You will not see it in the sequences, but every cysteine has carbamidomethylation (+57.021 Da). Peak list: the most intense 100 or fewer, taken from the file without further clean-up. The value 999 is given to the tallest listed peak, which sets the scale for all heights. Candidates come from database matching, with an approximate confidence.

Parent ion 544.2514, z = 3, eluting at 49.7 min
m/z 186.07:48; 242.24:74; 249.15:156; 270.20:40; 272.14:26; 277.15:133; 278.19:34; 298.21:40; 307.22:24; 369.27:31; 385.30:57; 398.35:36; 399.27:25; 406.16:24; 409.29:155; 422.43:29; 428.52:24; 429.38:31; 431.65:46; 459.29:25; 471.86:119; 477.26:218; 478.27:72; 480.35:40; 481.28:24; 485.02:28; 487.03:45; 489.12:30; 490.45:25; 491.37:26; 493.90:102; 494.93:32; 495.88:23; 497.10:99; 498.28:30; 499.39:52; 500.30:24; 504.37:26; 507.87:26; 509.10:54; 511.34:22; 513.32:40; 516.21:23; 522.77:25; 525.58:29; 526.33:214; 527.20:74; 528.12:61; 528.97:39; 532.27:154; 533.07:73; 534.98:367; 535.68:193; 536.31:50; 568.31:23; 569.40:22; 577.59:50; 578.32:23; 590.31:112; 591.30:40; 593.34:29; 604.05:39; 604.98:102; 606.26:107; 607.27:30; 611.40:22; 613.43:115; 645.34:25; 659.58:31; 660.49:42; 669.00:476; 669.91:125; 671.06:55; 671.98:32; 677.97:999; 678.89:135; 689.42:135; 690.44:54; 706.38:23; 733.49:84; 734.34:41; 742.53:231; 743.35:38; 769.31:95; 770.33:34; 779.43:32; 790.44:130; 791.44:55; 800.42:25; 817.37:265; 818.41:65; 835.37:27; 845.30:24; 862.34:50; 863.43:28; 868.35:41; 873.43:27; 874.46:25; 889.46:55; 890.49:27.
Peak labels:
307.22  y2 +CK
477.26  y4 +GL
606.26  y5 +E
769.31  y6 +Y
613.43  y10++
409.29  y10+++
677.97  y11++ +E
742.53  y12++ +E
277.15  b2 +FE
406.16  b3 +E
862.34  b7
669.00  y11-H2O++
249.15  a2
733.49  b6 or y12-H2O++
478.27  y4 M+1
607.27  y5 M+1
770.33  y6 M+1
863.43  b7 M+1
Sequences that fit:
1. FEEQKAEYEGLCK: 99%
Modified residues: only the fixed ones; Theoretical neutral mass: 1629.7345 Da; Precursor mass error: -1.3 ppm; Backbone bonds with an ion: 7 of 12; Measured neutral mass: 1629.732 Da; Stretches of unproven order: Q4-E7, G10-L11, C12-K13

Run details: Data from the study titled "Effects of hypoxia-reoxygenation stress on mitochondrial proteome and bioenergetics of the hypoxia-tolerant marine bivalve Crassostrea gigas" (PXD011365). The sample was sourced from Magallana gigas. Sample details: material: gill mitochondria; extract: phosphoprotein-enriched mitochondrial proteins. The proteins underwent trypsin digestion. Fragment ions were generated by CID. Fragments were measured at unit resolution, so match them within 0.5 m/z.